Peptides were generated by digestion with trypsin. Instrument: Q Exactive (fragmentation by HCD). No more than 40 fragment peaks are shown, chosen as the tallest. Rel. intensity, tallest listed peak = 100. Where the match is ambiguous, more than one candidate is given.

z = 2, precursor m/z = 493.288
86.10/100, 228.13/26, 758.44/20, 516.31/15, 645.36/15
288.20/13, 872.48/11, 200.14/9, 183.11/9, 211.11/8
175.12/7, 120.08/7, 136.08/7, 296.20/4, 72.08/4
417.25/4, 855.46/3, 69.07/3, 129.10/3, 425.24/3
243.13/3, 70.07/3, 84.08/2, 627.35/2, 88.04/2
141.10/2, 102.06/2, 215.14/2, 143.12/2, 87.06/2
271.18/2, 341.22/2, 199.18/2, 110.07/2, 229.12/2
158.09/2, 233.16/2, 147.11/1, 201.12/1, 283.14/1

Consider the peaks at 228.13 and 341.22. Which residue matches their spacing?
The gap comes to 113.09. The residue that fits is leucine or isoleucine (L/I), residue mass 113.08.

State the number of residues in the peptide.
Residues: 8.

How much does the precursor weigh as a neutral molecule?
The value is 984.561 Da, the product of (m/z − 1.00728) and 2.

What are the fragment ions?
175.12 y(1)
288.20 y(2)
417.25 y(3)
516.31 y(4)
645.36 y(5)
758.44 y(6)
872.48 y(7)
228.13 b(2)
341.22 b(3)
158.09 y(1)-NH3
271.18 y(2)-NH3
627.35 y(5)-H2O
855.46 y(7)-NH3
211.11 b(2)-NH3
200.14 a(2)
201.12 internal-EV-CO
215.14 internal-LE-CO
229.12 internal-EV
243.13 internal-LE
72.08 Imm-V
86.10 Imm-L/I
87.06 Imm-N
102.06 Imm-E

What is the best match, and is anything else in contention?
1) INLEVEIR [confident]